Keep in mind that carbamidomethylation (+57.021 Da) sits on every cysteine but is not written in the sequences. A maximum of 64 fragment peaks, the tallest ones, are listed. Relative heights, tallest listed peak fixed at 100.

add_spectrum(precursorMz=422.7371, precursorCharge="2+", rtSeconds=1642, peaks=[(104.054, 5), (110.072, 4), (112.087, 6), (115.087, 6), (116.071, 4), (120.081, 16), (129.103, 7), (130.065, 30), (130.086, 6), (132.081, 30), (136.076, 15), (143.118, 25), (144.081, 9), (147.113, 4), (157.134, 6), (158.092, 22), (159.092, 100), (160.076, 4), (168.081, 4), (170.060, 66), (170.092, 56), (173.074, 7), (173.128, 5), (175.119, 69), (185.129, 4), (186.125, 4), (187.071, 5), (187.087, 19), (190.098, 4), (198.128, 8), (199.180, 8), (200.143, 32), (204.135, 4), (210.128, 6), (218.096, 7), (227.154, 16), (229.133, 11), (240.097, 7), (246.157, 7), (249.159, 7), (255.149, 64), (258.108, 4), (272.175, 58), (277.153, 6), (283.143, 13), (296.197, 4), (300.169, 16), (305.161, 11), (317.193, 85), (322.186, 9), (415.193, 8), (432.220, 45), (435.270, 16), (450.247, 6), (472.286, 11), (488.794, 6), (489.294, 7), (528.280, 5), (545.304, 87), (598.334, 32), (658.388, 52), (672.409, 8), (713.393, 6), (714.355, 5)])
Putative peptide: WLIDAAR (confidence 0.99)
Calculated mass: 843.4603 Da | Error: -0.8 ppm | Matched intensity: 47% | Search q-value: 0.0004 | Measured neutral mass: 843.460 Da
Fragment matches: 112.09 (imm. R-NH3), 158.09 (y_1-NH3), 159.09 (imm. W), 175.12 (y_1), 187.07 (DA internal), 229.13 (y_2-NH3), 246.16 (y_2), 258.11 (DAA internal), 272.18 (a_2), 300.17 (b_2), 317.19 (y_3), 415.19 (y_4-NH3), 432.22 (y_4), 528.28 (b_4), 545.30 (y_5), 658.39 (y_6)

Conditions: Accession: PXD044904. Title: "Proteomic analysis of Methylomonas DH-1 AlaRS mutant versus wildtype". The sample was taken from Methylomonas sp. Sample conditions: strain: DH-1; material: cells; medium: nitrate mineral salts medium with 20% methane. Digestion was done with trypsin. MS2 spectra: HCD, acquired on Q Exactive Plus.